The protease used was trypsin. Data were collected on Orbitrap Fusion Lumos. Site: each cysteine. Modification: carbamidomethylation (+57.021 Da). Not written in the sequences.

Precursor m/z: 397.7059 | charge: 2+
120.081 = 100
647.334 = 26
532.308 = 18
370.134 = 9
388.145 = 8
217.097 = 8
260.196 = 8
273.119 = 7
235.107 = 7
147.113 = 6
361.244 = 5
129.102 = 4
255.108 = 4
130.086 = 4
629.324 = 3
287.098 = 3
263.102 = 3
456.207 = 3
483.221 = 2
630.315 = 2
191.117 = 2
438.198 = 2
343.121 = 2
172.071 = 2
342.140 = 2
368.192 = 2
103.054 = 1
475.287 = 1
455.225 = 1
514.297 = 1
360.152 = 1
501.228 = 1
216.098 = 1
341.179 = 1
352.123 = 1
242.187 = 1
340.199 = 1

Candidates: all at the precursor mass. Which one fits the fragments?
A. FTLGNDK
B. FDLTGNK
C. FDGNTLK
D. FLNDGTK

Answer C: FDGNTLK. How many b and y ions does each candidate match? 2 for A, 4 for B, 7 for C and 2 for D.

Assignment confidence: 99%
Identified fragments:
* 120.081 = F immonium
* 129.102 = y1-H2O
* 130.086 = y1-NH3
* 147.113 = y1
* 172.071 = int. GN
* 216.098 = int. NT
* 235.107 = a2
* 242.187 = y2-H2O
* 255.108 = int. GNT-H2O
* 260.196 = y2
* 263.102 = b2
* 273.119 = int. GNT
* 287.098 = int. DGN
* 361.244 = y3
* 388.145 = int. DGNT
* 475.287 = y4
* 514.297 = y5-H2O
* 532.308 = y5
* 629.324 = y6-H2O
* 630.315 = y6-NH3
* 647.334 = y6